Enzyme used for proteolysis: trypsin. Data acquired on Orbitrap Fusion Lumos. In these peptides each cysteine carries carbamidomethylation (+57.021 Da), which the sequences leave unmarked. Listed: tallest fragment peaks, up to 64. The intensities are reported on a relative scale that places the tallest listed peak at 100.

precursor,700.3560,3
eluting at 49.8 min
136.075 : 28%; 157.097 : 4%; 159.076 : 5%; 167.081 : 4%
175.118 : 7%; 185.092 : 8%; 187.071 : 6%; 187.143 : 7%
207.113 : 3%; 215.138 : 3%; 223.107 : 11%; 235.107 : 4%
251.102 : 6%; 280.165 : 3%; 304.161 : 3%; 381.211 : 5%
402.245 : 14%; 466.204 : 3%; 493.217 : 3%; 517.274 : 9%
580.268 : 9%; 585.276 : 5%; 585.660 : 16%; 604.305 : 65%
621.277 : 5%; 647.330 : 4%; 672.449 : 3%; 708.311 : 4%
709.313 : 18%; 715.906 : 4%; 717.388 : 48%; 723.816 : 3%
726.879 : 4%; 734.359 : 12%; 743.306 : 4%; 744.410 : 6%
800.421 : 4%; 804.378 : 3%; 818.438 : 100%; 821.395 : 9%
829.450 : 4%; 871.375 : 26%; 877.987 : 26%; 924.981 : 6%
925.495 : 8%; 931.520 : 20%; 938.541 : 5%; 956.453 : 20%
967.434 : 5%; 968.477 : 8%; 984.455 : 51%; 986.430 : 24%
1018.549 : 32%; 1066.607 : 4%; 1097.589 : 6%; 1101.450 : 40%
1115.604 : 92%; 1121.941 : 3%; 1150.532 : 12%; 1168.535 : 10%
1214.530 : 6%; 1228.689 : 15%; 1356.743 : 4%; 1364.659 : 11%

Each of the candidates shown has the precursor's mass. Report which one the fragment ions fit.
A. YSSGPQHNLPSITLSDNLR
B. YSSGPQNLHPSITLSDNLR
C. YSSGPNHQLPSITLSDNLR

C = YSSGPNHQLPSITLSDNLR. Tally of matched b and y ions: 15 for A, 13 for B and 17 for C.

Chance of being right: 0.99
Labelled peaks: 136.075 [Imm-Y]; 157.097 [PS-28 internal]; 167.081 [PS-18 internal]; 175.118 [y1]; 185.092 [PS internal]; 187.143 [IT-28 internal]; 215.138 [IT internal]; 223.107 [a2]; 251.102 [b2]; 402.245 [y3]; 517.274 [y4]; 604.305 [y5]; 717.388 [y6]; 743.306 [b7]; 800.421 [y7-18]; 818.438 [y7]; 871.375 [b8]; 924.981 [y17^2]; 931.520 [y8]; 956.453 [a9]; 967.434 [b9-17]; 984.455 [b9]; 1018.549 [y9]; 1097.589 [y10-18]; 1115.604 [y10]; 1150.532 [b11-18]; 1168.535 [b11]; 1228.689 [y11]; 1356.743 [y12]; 1364.659 [b13-18]
Another precursor seems to contribute: DALDNYEFEER [z=2] - 187.071 [b2]; 304.161 [y2]; 580.268 [y4]; 709.313 [y5]; 1101.450 [y8]; 1214.530 [y9]